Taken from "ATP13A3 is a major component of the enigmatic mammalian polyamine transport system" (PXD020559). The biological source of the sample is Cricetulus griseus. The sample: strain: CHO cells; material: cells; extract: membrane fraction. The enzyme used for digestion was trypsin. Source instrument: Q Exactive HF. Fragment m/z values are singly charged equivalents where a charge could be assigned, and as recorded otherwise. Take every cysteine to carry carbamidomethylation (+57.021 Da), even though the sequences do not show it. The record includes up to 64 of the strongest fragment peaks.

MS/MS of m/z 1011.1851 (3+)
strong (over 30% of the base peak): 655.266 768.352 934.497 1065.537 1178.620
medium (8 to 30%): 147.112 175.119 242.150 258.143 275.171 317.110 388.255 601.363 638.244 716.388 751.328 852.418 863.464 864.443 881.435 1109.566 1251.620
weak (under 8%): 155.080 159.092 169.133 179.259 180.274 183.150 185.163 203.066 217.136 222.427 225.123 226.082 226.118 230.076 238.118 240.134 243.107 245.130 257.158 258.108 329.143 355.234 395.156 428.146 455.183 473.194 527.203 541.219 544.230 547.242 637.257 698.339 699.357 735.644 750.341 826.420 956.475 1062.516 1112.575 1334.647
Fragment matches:
ion	m/z
y(1)	147.112
y(2)	275.171
y(3)	388.255
y(5)	601.363
y(6)	716.388
y(7)	863.464
y(8)	934.497
y(9)	1065.537
y(10)	1178.620
b(5)	544.230
y(2)-H2O	257.158
y(2)-NH3	258.143
b(5)-NH3	527.203
b(6)-NH3	655.266
b(7)-NH3	768.352
b(8)-NH3	881.435
b(11)-NH3	1251.620
int(SD)	203.066
int(IM-CO)	217.136
int(DN)	230.076
int(QL)	242.150
int(NQ)	243.107
int(IM)	245.130
int(QE)	258.108
int(SDN)	317.110
int(DNV)	329.143
int(QLL)	355.234
Best match: QVSDNQLLLQELGSGDGVIMAFDNVLQK - fairly high
Modified residues: none
Mass error: +0.1 ppm
Explained intensity: 70%
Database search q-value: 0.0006
Measured neutral mass: 3030.533 Da